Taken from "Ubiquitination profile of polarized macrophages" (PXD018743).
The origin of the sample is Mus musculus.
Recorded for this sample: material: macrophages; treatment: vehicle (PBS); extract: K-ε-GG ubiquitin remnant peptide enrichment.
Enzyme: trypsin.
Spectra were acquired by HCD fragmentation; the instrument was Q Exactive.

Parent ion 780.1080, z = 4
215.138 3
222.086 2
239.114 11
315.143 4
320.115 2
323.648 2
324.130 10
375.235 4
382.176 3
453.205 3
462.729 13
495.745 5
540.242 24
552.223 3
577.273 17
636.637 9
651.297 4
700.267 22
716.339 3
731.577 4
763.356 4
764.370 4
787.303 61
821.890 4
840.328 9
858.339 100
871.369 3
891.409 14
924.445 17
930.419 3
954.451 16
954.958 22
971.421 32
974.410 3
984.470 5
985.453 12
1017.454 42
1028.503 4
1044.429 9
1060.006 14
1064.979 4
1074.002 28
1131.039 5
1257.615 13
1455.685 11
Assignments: y3 +YDR 453.205, y4 +S 540.242, y5 +C[+57.0215] 700.267, y6 +S 787.303, y7 +A 858.339, y8 +L 971.421, b3 +GHE 324.130, b6 +GPV 577.273, b7 +W 763.356, b7(2+) 382.176, b8 +Q 891.409, b9(2+) +V 495.745, b13 1455.685, b18(2+) 1017.454, b19(2+) +I 1074.002, b19(3+) 716.339, y7-H2O 840.328, b12-NH3(2+) 651.297, b19-H2O(2+) 1064.979, internal WQ 315.143
First choice: GHEGPVWQVAWAHPM[+15.9949]YGNILASC[+57.0215]SYDR - very high
PTMs: oxidation on M15 and carbamidomethylation on C23
Chemical formula: C139H197N39O40S2
Mass error: +0.2 ppm
Share of listed intensity explained: 68%
Cleavages seen: 13 of 26
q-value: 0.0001
From protein: Protein SEC13 homolog (Sec13, Q9D1M0)
Protein positions: 55-81
Species: Mus musculus
Precursor neutral mass: 3116.403 Da
Order not fixed by the main ion series: G1-E3, G4-V6, A10-H13, P14-N18, Y25-R27